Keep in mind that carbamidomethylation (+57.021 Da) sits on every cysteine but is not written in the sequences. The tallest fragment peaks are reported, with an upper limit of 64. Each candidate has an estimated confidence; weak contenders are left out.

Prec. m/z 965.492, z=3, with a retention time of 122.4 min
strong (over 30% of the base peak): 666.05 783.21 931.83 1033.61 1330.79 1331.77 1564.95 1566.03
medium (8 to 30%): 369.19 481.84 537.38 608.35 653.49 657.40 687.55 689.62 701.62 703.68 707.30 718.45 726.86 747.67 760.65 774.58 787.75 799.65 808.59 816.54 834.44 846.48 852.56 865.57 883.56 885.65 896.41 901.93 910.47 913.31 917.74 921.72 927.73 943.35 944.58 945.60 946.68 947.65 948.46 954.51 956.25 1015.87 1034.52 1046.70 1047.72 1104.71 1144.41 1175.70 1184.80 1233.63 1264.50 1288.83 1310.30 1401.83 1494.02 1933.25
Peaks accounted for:
537.38,y4
608.35,y5
808.59,y7
865.57,y8
481.84,y9++
1033.61,y10
1104.71,y11
1233.63,y12
1330.79,y13
666.05,y13++
747.67,y14++
883.56,b8
1288.83,b11
1401.83,b12
701.62,b12++
1564.95,b13
783.21,b13++
896.41,b15++
931.83,b16++
1015.87,b18++
1144.41,b21++
1310.30,b24++
944.58,y9-H2O
1034.52,y10 M+1
1331.77,y13 M+1
1566.03,b13 M+1
Shortlist:
1) LLEDGNKIEFELYPEAAPGTVANFEK, secure
Modified residues: none; Backbone bonds with an ion: 13 of 25; Cleavage: one end was not made by the enzyme

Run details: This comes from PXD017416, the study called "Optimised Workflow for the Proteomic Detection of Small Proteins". Source species: Bacillus subtilis subsp. subtilis str. 168. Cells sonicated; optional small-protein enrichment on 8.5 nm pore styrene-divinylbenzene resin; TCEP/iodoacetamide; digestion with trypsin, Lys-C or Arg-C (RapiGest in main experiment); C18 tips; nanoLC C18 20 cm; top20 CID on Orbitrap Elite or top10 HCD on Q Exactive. Protease: trypsin. Fragmentation type: CID. Fragment tolerance: 0.5 m/z.